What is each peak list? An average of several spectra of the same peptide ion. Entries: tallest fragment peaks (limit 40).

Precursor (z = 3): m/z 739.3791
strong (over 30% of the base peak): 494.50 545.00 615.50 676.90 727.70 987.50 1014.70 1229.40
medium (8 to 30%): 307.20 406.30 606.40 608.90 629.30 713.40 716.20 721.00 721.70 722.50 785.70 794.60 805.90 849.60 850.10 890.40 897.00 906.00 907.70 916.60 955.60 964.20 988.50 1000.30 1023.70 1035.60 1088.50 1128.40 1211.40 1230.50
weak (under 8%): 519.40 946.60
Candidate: AVTLDESGGGLQTPGGGLSLVC[+57.0215]K 99%
Elemental formula: C93H158N26O34S
Theoretical neutral mass: 2215.1154 Da
Matched intensity: 70%
Order taken from the database: A1-V2, T3-L4, D5-E6, G8-L11, G17-L18
Identified fragments:
307.20	y2
406.30	y3
494.50	y10++
519.40	y4
545.00	y11++
606.40	y5 or b13-H2O++
608.90	y12++
615.50	b13++
629.30	b6
713.40	y15-H2O++
716.20	b7
721.00	b16++
794.60	y17++
805.90	b18++
849.60	b19++
890.40	y9
897.00	b20-H2O++
906.00	b20++
916.60	y19++
946.60	b21-H2O++
955.60	b21++
987.50	y10
988.50	y10 isotope
1000.30	b11
1023.70	y21++
1035.60	b22++
1088.50	y11
1128.40	b12
1229.40	b13
1230.50	b13 isotope

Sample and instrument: Sample: Gallus gallus. Which fragmentation method? CID. Fragments were measured at unit resolution, so match them within 0.5 m/z.